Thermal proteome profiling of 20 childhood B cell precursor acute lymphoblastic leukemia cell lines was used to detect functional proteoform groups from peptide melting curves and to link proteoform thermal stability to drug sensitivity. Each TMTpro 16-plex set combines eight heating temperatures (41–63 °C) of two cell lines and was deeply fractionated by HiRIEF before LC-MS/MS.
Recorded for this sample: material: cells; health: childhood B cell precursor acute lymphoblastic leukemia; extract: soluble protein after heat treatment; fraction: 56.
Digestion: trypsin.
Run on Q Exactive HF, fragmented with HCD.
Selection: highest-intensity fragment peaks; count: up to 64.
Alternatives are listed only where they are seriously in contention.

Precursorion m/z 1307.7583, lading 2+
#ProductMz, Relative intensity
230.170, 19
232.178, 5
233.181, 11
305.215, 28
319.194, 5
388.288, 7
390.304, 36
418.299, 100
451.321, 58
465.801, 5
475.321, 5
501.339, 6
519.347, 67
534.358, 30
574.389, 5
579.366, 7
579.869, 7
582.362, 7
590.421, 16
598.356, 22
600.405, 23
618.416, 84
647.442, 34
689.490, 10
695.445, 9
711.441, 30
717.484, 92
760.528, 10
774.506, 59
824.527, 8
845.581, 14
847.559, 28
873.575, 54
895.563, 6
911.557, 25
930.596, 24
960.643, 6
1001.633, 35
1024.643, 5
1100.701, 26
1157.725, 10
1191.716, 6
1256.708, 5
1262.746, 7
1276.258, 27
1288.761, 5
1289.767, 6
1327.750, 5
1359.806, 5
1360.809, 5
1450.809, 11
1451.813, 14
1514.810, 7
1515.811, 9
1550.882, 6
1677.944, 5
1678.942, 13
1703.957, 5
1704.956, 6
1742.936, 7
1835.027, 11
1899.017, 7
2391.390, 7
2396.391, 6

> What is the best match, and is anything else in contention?
[TMTpro]-ITVVGVGAVGMAC[Carbamidomethyl]AISILM[Oxidation]K[TMTpro] - 0.99

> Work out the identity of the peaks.
451.321: y1; 598.356: y2; 711.441: y3; 824.527: y4; 911.557: y5; 1024.643: y6; 1514.810: y11; 418.299: b1; 519.347: b2; 618.416: b3; 717.484: b4; 774.506: b5; 873.575: b6; 930.596: b7; 1001.633: b8; 1100.701: b9; 1157.725: b10; 1288.761: b11; 1359.806: b12; 1703.957: b15; 534.358: y2-CH4SO; 647.442: y3-CH4SO; 760.528: y4-CH4SO; 847.559: y5-CH4SO; 960.643: y6-CH4SO; 1191.716: y8-CH4SO; 1262.746: y9-CH4SO; 1450.809: y11-CH4SO; 1677.944: y14-CH4SO; 501.339: b2-H2O; 600.405: b3-H2O; 390.304: a1; 590.421: a3; 689.490: a4; 845.581: a6; 305.215: cleaved tag; 1289.767: b11 M+1; 1360.809: b12 M+1; 1451.813: y11-CH4SO M+1; 1515.811: y11 M+1; 1704.956: b15 M+1